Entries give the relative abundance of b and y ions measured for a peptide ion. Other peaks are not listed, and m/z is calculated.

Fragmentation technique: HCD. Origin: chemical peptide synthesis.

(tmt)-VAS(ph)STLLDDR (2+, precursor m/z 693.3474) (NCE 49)
<peaks>
(175.12, 1000) y1
(290.15, 920) y2
(329.24, 370) b1
(400.28, 150) b2
(405.17, 50) y3
(518.26, 30) y4
(631.34, 40) y5
(732.39, 10) y6
</peaks>

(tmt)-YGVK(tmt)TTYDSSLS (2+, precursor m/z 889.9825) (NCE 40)
<peaks>
(219.13, 40) y2
(393.23, 250) b1
(450.26, 320) b2
(549.32, 240) b3
(554.84, 170) b6++
(636.37, 100) b7++
(693.89, 1000) b8++
(737.40, 190) b9++
(780.92, 100) b10++
(906.58, 50) b4
(1007.63, 20) b5
(1230.64, 110) y9
(1386.73, 50) y11
</peaks>

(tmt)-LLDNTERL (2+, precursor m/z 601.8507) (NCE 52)
<peaks>
(132.10, 110) y1
(288.20, 340) y2
(343.25, 960) b1
(417.25, 80) y3
(456.34, 410) b2
(518.29, 20) y4
(571.37, 1000) b3
(632.34, 170) y5
(685.41, 270) b4
(747.36, 70) y6
(786.46, 50) b5
(860.45, 40) y7
(915.50, 50) b6
</peaks>

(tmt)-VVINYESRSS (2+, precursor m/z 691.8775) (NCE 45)
<peaks>
(106.05, 50) y1
(193.08, 90) y2
(329.24, 1000) b1
(349.18, 180) y3
(428.31, 910) b2
(436.22, 520) y4
(541.39, 460) b3
(565.26, 30) y5
(655.43, 630) b4
(728.32, 50) y6
(818.50, 110) b5
(842.36, 60) y7
(947.54, 40) b6
(955.45, 60) y8
(1054.52, 100) y9
</peaks>

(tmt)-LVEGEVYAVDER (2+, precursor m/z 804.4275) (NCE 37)
<peaks>
(175.12, 280) y1
(304.16, 1000) y2
(343.25, 300) b1
(419.19, 40) y3
(442.32, 140) b2
(518.26, 20) y4
(571.37, 130) b3
(589.29, 20) y5
(628.39, 50) b4
(752.36, 40) y6
(757.43, 290) b5
(851.43, 70) y7
(856.50, 250) b6
(980.47, 10) y8
(1019.56, 100) b7
(1037.49, 110) y9
(1090.60, 90) b8
(1166.53, 70) y10
(1189.67, 20) b9
(1265.60, 100) y11
(1304.69, 90) b10
</peaks>

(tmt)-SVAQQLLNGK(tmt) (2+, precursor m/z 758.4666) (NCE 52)
<peaks>
(317.20, 1000) b1
(376.28, 90) y1
(416.27, 530) b2
(433.30, 120) y2
(487.31, 410) b3
(547.34, 60) y3
(615.37, 260) b4
(660.42, 30) y4
(743.42, 110) b5
(856.51, 10) b6
</peaks>

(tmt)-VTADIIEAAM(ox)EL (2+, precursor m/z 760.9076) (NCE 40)
<peaks>
(132.10, 40) y1
(261.14, 10) y2
(329.24, 120) b1
(408.18, 40) y3
(430.29, 80) b2
(501.32, 60) b3
(616.35, 960) b4
(729.43, 1000) b5
(842.52, 280) b6
(971.56, 180) b7
(1042.60, 60) b8
(1113.64, 20) b9
</peaks>

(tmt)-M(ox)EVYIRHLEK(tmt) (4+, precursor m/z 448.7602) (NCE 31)
<peaks>
(253.16, 10) y2++
(309.70, 30) y3++
(342.22, 20) y6+++
(376.28, 240) y1
(377.21, 130) b1
(378.23, 20) y4++
(392.21, 20) b7+++
(396.57, 80) y7+++
(429.60, 30) y8+++
(456.28, 120) y5++
(472.92, 10) b9+++
(505.32, 250) y2
(506.25, 330) b2
(512.83, 420) y6++
(519.29, 100) b6++
(587.82, 150) b7++
(594.36, 1000) y7++
(605.32, 90) b3
(618.40, 40) y3
(643.89, 60) y8++
(708.41, 20) y9++
(755.46, 40) y4
(768.38, 20) b4
</peaks>

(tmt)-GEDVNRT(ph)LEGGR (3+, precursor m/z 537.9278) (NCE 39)
<peaks>
(175.12, 190) y1
(232.14, 20) y2
(287.19, 20) b1
(289.16, 330) y3
(416.23, 110) b2
(418.20, 190) y4
(450.74, 160) b6++
(531.26, 1000) b3
(541.26, 130) y9++
(630.33, 140) b4
(662.31, 50) b9++
(719.33, 30) b11++
(744.37, 80) b5
</peaks>

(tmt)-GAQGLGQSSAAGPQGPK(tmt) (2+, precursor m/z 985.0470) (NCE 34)
<peaks>
(287.19, 130) b1
(358.23, 320) b2
(376.28, 140) y1
(473.33, 740) y2
(486.29, 460) b3
(530.35, 1000) y3
(543.31, 360) b4
(656.39, 570) b5
(658.41, 70) y4
(713.41, 250) b6
(755.46, 630) y5
(812.48, 870) y6
(841.47, 380) b7
(883.52, 480) y7
(928.50, 240) b8
(954.56, 230) y8
(1015.54, 220) b9
(1041.59, 200) y9
(1086.57, 370) b10
(1128.62, 280) y10
(1157.61, 540) b11
(1214.63, 360) b12
(1256.68, 70) y11
(1313.70, 340) y12
(1439.74, 270) b14
(1483.81, 160) y14
(1496.77, 140) b15
(1611.87, 60) y15
</peaks>

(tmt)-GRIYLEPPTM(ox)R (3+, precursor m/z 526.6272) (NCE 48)
<peaks>
(175.12, 800) y1
(212.10, 10) y3++
(222.15, 550) b2++
(260.63, 20) y4++
(278.69, 90) b3++
(287.19, 80) b1
(309.16, 30) y5++
(360.22, 340) b4++
(416.77, 370) b5++
(423.20, 10) y3
(443.29, 90) b2
(481.29, 1000) b6++
(520.25, 30) y4
(529.81, 510) b7++
(556.38, 30) b3
(578.34, 50) b8++
(617.31, 30) y5
(628.86, 20) b9++
(719.44, 70) b4
(832.52, 40) b5
(961.57, 80) b6
</peaks>